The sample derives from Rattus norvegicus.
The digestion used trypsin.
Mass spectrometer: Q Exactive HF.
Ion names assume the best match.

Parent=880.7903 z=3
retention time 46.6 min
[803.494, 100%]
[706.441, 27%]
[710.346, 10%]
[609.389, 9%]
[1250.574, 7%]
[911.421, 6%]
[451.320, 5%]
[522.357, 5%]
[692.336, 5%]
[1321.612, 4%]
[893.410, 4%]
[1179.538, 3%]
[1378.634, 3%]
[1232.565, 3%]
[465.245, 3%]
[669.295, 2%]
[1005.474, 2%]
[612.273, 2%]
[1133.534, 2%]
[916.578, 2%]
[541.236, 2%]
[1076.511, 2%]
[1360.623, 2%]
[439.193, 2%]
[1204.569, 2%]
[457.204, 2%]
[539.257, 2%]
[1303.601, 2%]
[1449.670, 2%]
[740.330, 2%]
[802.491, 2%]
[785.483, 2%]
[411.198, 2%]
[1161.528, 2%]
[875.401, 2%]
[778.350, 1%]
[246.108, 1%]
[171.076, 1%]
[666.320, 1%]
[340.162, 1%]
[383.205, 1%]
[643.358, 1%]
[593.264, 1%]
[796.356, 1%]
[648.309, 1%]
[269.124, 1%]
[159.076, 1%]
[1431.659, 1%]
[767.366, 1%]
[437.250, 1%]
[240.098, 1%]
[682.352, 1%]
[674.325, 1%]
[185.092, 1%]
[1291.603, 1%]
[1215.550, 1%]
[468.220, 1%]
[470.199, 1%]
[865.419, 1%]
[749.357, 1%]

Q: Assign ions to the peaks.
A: 451.32 y1 +K(+304.21); 522.36 y2 +A; 609.39 y3 +S; 706.44 y4 +P; 803.49 y5 +P; 916.58 y6 +L; 159.08 b2 +TG; 246.11 b3 +S; 457.20 b6 +PGG; 710.35 b9 +PGV; 767.37 b10 +G; 911.42 b12 +GS; 1179.54 b16; 1250.57 b17 +A; 1321.61 b18 +A; 1378.63 b19 +G; 1449.67 b20 +A; 785.48 y5-H2O; 439.19 b6-H2O; 593.26 b8-H2O; 692.34 b9-H2O; 749.36 b10-H2O; 893.41 b12-H2O; 1161.53 b16-H2O; 1232.57 b17-H2O; 1303.60 b18-H2O; 1360.62 b19-H2O; 1431.66 b20-H2O; 682.35 a9; 185.09 internal-SP; 269.12 internal-GGPG; 340.16 internal-PGGGA; 411.20 internal-PGGGAA; 465.25 internal-PGGPGV

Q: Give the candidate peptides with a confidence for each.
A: TGSPGGPGVGGSPGGGAAGASTSLPPSAK(+304.21)
Match confidence: 0.99
Not ruled out: none close

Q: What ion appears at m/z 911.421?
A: The peak at m/z 911.421 belongs to b12, i.e. the first 12 residues (TGSPGGPGVGGS), charge 1+.

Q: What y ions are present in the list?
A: y1, y2, y3, y4, y5 and y6.

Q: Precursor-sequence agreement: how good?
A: Against the calculated m/z of 880.7898, the error is +0.6 ppm.

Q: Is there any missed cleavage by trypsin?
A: There are none.